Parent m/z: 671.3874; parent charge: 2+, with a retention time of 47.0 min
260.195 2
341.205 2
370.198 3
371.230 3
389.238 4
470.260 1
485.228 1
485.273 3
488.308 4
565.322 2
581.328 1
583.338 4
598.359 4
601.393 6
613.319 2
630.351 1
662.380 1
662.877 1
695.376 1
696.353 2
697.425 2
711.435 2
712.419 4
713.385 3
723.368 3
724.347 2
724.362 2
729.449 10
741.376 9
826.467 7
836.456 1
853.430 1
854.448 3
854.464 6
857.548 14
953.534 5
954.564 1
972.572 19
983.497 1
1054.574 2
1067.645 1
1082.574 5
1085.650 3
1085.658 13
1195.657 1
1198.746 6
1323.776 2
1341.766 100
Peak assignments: 260.195 y2; 389.238 y3; 488.308 y4; 601.393 y5; 741.376 b7; 854.464 b8; 953.534 b9; 1082.574 b10; 1195.657 b11; 371.230 y3-H2O; 723.368 b7-H2O; 724.362 b7-NH3; 836.456 b8-H2O; 713.385 a7; 826.467 a8; 1054.574 a10; 662.380 precursor-H2O 2+; 662.877 precursor-NH3 2+; 1341.766 precursor
Plausible peptides:
- KNEPKGSIVEIK 0.90
Molecular formula: C59H104N16O19; Backbone bonds with an ion: 5 of 11; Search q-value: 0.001

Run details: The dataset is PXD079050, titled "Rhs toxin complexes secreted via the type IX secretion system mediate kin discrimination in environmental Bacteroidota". Origin (species): Chryseobacterium nematophagum. The sample: material: culture supernatant (secreted proteins); time: overnight culture; extract: TCA precipitation. The proteins were cleaved with trypsin. Instrument for these spectra: timsTOF HT.